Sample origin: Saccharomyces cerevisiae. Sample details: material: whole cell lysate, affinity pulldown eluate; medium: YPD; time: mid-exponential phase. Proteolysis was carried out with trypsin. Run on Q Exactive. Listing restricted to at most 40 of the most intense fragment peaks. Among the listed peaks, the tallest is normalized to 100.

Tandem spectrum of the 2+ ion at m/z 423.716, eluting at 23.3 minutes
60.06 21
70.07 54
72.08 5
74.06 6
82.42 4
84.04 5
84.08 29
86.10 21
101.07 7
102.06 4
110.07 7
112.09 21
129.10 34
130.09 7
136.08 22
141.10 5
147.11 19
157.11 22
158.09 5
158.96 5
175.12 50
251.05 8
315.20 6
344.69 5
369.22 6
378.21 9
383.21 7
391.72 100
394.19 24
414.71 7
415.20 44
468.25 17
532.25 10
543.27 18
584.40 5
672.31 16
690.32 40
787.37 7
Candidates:
1) RPSMAER 0.80
Neutral mass: 845.417 Da
Matched peaks: 70.07 is Imm-P, 84.04 is Imm-E-H2O, 102.06 is Imm-E, 112.09 is Imm-R-NH3, 157.11 is y1-H2O, 158.09 is y1-NH3, 175.12 is y1, 414.71 is precursor-H2O++, 415.20 is precursor-NH3++, 543.27 is b5, 672.31 is b6, 690.32 is y6